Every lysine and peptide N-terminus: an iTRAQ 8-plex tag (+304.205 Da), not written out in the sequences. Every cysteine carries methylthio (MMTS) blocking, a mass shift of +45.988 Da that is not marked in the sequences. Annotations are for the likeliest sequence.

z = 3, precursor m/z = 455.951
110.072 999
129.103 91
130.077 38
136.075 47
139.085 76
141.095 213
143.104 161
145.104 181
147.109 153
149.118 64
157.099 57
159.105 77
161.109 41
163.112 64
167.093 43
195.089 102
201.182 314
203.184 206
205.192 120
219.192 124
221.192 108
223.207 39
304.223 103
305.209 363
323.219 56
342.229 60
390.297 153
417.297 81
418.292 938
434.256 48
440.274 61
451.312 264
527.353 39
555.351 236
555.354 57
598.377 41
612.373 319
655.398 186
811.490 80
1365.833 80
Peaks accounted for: 110.072 Imm-H; 418.292 b1; 305.209 whole tag; 612.373 b3; 451.312 y1; 655.398 y3; 390.297 a1; 811.490 y5; 1365.833 p; 555.354 b2; 598.377 y2; 527.353 a2
What it could be:
#1 IHGVGFK	0.99
Modified residues: only the fixed ones
Backbone bonds with an ion: 6 of 6
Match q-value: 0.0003
Observed mass: 1364.831 Da

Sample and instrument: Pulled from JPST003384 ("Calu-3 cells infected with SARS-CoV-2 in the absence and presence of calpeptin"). Source organism: Homo sapiens. Recorded for this sample: strain: Calu-3; material: cells. The digesting enzyme was trypsin. The mass spectrometer used for acquisition was TripleTOF 5600.